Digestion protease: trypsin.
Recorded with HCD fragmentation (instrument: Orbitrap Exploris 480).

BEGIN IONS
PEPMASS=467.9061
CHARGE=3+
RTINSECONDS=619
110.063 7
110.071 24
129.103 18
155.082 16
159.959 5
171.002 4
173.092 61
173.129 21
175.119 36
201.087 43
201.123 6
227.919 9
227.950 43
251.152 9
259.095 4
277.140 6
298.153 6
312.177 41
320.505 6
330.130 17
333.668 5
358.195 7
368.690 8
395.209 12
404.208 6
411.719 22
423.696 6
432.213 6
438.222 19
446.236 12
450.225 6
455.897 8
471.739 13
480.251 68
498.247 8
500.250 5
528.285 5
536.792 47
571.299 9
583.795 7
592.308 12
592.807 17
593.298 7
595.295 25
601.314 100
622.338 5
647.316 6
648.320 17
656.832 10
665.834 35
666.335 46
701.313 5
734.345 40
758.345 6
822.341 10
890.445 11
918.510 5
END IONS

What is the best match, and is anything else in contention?
AEELHRAPGEHR
Estimated probability: 99%

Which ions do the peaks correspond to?
175.119 [y1] | 312.177 [y2] | 498.247 [y4] | 595.295 [y5] | 298.153 [y5^2] | 666.335 [y6] | 333.668 [y6^2] | 411.719 [y7^2] | 480.251 [y8^2] | 536.792 [y9^2] | 358.195 [y9^3] | 601.314 [y10^2] | 665.834 [y11^2] | 201.087 [b2] | 330.130 [b3] | 368.690 [b6^2] | 404.208 [b7^2] | 648.320 [y6-18] | 471.739 [y8-17^2] | 528.285 [y9-17^2] | 592.308 [y10-18^2] | 592.807 [y10-17^2] | 656.832 [y11-18^2] | 395.209 [b7-18^2] | 173.092 [a2] | 155.082 [internal PG] | 251.152 [internal LH] | 259.095 [internal EE] | 110.071 [immonium H]